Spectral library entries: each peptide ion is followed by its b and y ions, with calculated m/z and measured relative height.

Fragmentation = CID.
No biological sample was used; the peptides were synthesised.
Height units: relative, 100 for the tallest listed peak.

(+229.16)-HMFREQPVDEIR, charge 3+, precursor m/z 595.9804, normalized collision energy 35
175.119 : 3 <y1>; 288.203 : 30 <y2>; 364.701 : 2 <y6++>; 367.229 : 2 <b1>; 401.223 : 2 <b4++>; 417.246 : 13 <y3>; 465.745 : 4 <b5++>; 498.270 : 2 <b2>; 529.774 : 8 <b6++>; 532.273 : 2 <y4>
571.302 : 2 <y9++>; 578.300 : 4 <b7++>; 627.834 : 5 <b8++>; 631.341 : 1 <y5>; 645.338 : 4 <b3>; 685.348 : 78 <b9++>; 710.356 : 6 <y11++>; 728.394 : 7 <y6>; 749.869 : 100 <b10++>; 806.411 : 11 <b11++>
856.452 : 1 <y7>; 985.495 : 1 <y8>

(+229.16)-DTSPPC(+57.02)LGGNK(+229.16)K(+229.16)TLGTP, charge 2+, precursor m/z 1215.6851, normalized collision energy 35
345.197 : 3 <b1>; 446.245 : 4 <b2>; 533.277 : 8 <b3>; 630.330 : 5 <b4>; 687.429 : 3 <y9++>; 727.382 : 1 <b5>; 772.482 : 4 <y11++>; 845.529 : 5 <y6>; 852.498 : 4 <y12++>; 887.413 : 9 <b6>
901.024 : 16 <y13++>; 949.550 : 68 <y14++>; 972.053 : 17 <b12++>; 993.066 : 15 <y15++>; 1000.497 : 16 <b7>; 1022.577 : 11 <b13++>; 1043.590 : 45 <y16++>; 1057.519 : 20 <b8>; 1079.119 : 36 <b14++>; 1107.630 : 51 <b15++>
1114.540 : 12 <b9>; 1158.153 : 100 <b16++>; 1228.583 : 3 <b10>; 1316.830 : 3 <y8>; 1373.852 : 3 <y9>; 1430.873 : 20 <y10>; 1585.841 : 4 <b11>; 1703.988 : 1 <y12>; 1801.041 : 5 <y13>; 1898.093 : 17 <y14>
1985.125 : 3 <y15>

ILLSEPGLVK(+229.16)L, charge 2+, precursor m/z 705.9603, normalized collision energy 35
227.175 : 2 <b2>; 340.259 : 2 <b3>; 427.292 : 2 <b4>; 428.297 : 9 <y6++>; 489.360 : 11 <y2>; 492.818 : 2 <y7++>; 536.334 : 2 <y8++>; 556.334 : 23 <b5>; 588.428 : 10 <y3>; 592.876 : 16 <y9++>
640.413 : 100 <b10++>; 649.418 : 18 <y10++>; 653.387 : 1 <b6>; 758.534 : 3 <y5>; 823.492 : 4 <b8>; 855.586 : 75 <y6>; 922.561 : 5 <b9>; 984.629 : 4 <y7>; 1071.661 : 6 <y8>; 1184.745 : 1 <y9>

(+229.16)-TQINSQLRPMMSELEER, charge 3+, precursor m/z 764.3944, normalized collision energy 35
304.162 : 24 <y2>; 331.218 : 3 <b1>; 338.169 : 1 <y5++>; 433.204 : 2 <y3>; 459.276 : 7 <b2>; 546.288 : 13 <y4>; 561.252 : 2 <y9++>; 572.361 : 8 <b3>; 585.843 : 23 <b8++>; 634.370 : 2 <b9++>
639.302 : 1 <y10++>; 675.331 : 3 <y5>; 686.403 : 8 <b4>; 695.844 : 1 <y11++>; 699.890 : 3 <b10++>; 773.435 : 2 <b5>; 803.390 : 3 <y13++>; 808.926 : 3 <b12++>; 860.411 : 7 <y14++>; 873.447 : 43 <b13++>
893.403 : 3 <y7>; 901.494 : 6 <b6>; 916.953 : 6 <y15++>; 929.989 : 23 <b14++>; 980.983 : 17 <y16++>; 994.511 : 100 <b15++>; 1014.578 : 5 <b7>; 1024.444 : 2 <y8>; 1059.032 : 39 <b16++>; 1121.497 : 21 <y9>
1170.679 : 2 <b8>

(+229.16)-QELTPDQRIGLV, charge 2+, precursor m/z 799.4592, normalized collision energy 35
358.229 : 6 <b1>; 487.271 : 13 <b2>; 557.377 : 2 <y5>; 599.325 : 7 <b8++>; 600.355 : 13 <b3>; 655.867 : 2 <b9++>; 684.378 : 4 <b10++>; 685.436 : 100 <y6>; 701.403 : 24 <b4>; 740.920 : 14 <b11++>
897.515 : 12 <y8>; 913.483 : 94 <b6>; 998.563 : 7 <y9>; 1041.541 : 2 <b7>; 1111.647 : 7 <y10>; 1240.690 : 5 <y11>